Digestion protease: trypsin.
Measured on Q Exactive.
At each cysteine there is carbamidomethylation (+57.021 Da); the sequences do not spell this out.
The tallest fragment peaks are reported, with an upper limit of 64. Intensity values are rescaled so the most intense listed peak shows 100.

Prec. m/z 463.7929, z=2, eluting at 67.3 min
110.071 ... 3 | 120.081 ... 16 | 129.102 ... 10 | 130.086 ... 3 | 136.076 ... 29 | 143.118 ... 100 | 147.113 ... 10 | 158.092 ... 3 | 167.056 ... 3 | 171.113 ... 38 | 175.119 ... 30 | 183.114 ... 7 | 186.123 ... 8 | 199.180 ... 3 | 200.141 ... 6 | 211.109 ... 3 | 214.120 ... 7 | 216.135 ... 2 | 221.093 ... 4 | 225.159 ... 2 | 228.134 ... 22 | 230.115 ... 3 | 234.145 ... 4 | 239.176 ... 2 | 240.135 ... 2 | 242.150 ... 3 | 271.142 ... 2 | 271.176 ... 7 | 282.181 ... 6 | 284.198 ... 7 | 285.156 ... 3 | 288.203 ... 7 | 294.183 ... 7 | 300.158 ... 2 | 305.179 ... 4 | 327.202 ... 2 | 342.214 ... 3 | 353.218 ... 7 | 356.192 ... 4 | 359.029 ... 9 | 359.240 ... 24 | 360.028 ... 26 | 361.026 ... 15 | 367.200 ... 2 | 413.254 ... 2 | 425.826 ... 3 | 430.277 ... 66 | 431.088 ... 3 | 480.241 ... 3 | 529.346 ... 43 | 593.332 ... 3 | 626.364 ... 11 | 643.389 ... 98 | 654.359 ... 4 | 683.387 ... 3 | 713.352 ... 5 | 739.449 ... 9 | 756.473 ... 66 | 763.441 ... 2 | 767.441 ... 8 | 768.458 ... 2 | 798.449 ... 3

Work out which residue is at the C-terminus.
The residue is arginine (R).

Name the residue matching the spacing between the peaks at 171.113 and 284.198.
With a residue mass of 113.084, leucine or isoleucine (L/I) matches the gap of 113.085.

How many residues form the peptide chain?
The peptide has 9 residues.

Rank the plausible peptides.
GILNVAAIR (confident, 99%)

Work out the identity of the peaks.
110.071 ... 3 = n/a | 120.081 ... 16 = n/a | 129.102 ... 10 = n/a | 130.086 ... 3 = n/a | 136.076 ... 29 = n/a | 143.118 ... 100 = a2 | 147.113 ... 10 = n/a | 158.092 ... 3 = y1-NH3 | 167.056 ... 3 = n/a | 171.113 ... 38 = b2 | 175.119 ... 30 = y1 | 183.114 ... 7 = n/a | 186.123 ... 8 = int NV-CO | 199.180 ... 3 = n/a | 200.141 ... 6 = int LN-CO | 211.109 ... 3 = n/a | 214.120 ... 7 = int NV | 216.135 ... 2 = n/a | 221.093 ... 4 = n/a | 225.159 ... 2 = n/a | 228.134 ... 22 = int LN | 230.115 ... 3 = n/a | 234.145 ... 4 = n/a | 239.176 ... 2 = n/a | 240.135 ... 2 = n/a | 242.150 ... 3 = int VAA | 271.142 ... 2 = n/a | 271.176 ... 7 = y2-NH3 | 282.181 ... 6 = n/a | 284.198 ... 7 = b3 | 285.156 ... 3 = int NVA | 288.203 ... 7 = y2 | 294.183 ... 7 = n/a | 300.158 ... 2 = n/a | 305.179 ... 4 = n/a | 327.202 ... 2 = int LNV | 342.214 ... 3 = y3-NH3 | 353.218 ... 7 = n/a | 356.192 ... 4 = int NVAA | 359.029 ... 9 = n/a | 359.240 ... 24 = y3 | 360.028 ... 26 = n/a | 361.026 ... 15 = n/a | 367.200 ... 2 = n/a | 413.254 ... 2 = y4-NH3 | 425.826 ... 3 = n/a | 430.277 ... 66 = y4 | 431.088 ... 3 = n/a | 480.241 ... 3 = n/a | 529.346 ... 43 = y5 | 593.332 ... 3 = n/a | 626.364 ... 11 = y6-NH3 | 643.389 ... 98 = y6 | 654.359 ... 4 = n/a | 683.387 ... 3 = n/a | 713.352 ... 5 = n/a | 739.449 ... 9 = y7-NH3 | 756.473 ... 66 = y7 | 763.441 ... 2 = n/a | 767.441 ... 8 = n/a | 768.458 ... 2 = n/a | 798.449 ... 3 = n/a

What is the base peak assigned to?
That peak, m/z 143.118, is a2: the first 2 residues (GI), charge 1+, minus CO.

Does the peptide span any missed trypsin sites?
The peptide contains none.